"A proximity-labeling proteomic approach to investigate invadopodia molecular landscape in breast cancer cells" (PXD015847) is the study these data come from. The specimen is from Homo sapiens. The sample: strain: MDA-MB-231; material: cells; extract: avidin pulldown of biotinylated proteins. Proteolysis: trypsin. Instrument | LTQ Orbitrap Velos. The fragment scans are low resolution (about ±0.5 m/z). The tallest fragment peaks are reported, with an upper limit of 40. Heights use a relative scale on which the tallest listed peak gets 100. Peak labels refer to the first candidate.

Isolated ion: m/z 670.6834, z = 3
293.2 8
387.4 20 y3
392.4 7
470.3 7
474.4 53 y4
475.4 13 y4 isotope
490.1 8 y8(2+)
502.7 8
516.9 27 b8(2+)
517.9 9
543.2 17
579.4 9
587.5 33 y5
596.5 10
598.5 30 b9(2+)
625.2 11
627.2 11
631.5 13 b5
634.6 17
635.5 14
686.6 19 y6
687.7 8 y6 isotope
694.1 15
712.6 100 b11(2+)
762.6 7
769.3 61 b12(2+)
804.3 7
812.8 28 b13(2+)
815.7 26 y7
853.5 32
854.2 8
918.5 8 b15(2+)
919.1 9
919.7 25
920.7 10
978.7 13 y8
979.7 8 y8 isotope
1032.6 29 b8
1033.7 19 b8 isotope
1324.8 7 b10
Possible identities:
1) [Delta:H(2)C(2)]-FQLTDC[Carbamidomethyl]QIYEVLSVIR (likely, 70%)